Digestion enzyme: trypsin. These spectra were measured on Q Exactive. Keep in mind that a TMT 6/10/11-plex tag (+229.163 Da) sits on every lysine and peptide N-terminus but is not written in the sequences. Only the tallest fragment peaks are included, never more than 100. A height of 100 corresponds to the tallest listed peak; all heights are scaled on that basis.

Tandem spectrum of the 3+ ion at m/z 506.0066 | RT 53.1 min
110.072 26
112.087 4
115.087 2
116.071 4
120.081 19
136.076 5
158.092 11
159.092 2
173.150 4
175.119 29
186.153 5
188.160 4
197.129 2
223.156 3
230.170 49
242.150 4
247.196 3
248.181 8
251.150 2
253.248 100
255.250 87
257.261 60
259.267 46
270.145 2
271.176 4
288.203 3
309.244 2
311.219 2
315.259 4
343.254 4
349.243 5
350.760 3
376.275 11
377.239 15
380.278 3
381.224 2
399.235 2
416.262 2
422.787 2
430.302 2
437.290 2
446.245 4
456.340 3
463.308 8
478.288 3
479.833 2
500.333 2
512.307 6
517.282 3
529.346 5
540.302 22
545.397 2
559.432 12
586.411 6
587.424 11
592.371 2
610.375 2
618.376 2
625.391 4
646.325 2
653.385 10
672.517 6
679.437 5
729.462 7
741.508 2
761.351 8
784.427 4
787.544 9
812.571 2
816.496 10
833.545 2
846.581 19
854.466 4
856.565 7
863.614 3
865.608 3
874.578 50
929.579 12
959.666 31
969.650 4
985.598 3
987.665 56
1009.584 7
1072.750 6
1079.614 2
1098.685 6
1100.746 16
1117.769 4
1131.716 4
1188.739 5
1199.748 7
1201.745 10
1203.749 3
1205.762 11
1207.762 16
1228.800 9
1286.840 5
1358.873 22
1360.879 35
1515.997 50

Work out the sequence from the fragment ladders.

Precursor neutral mass is 1514.998 Da (m/z 506.0066, charge state 3+).

y-ion series, C-terminus onward, starting at 19.018 (water plus a proton):
y1 175.119: +156.101 = R
y2 288.203: +113.084 = L/I
y3 416.262: +128.059 = Q
y4 529.346: +113.084 = L/I
y6 729.462: +200.116 = a gap (could be L/I + S, or T + V, in either order)
y7 816.496: +87.034 = S
y8 929.579: +113.083 = L/I
What remains between the final y ion and the whole peptide (MH+)? 586.43 = K(+229.16) with the terminal +229.16

Here is the b series, read from the N-terminus and starting from a proton (1.007):
b1 587.424: +586.417 = K(+229.16) with the terminal +229.16
b3 787.544: +200.120 = a gap (could be L/I + S, or T + V, in either order)
b4 874.578: +87.034 = S
b5 987.665: +113.087 = L/I
b6 1100.746: +113.081 = L/I
b7 1228.800: +128.054 = Q
MH+ less water exceeds the last b ion by 269.19, corresponding to a gap (could be L/I + R, in either order)

For the matched peptide, KLSSLIQLR, the calculated mass is 1514.991 Da. These steps cannot tell L from I.

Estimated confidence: near certain
Assignments:
imm. R-NH3	112.087
y(1)-NH3	158.092
y(1)	175.119
intact tag	230.170
y(2)-NH3	271.176
y(2)	288.203
b(2)++	350.760
y(3)-NH3	399.235
y(3)	416.262
p-NH3+++	500.333
y(4)	529.346
a(1)	559.432
b(1)	587.424
a(2)	672.517
y(6)	729.462
b(3)	787.544
y(7)	816.496
a(4)	846.581
b(4)-H2O	856.565
b(4)	874.578
y(8)	929.579
a(5)	959.666
b(5)-H2O	969.650
b(5)	987.665
a(6)	1072.750
b(6)	1100.746
b(7)	1228.800
p	1515.997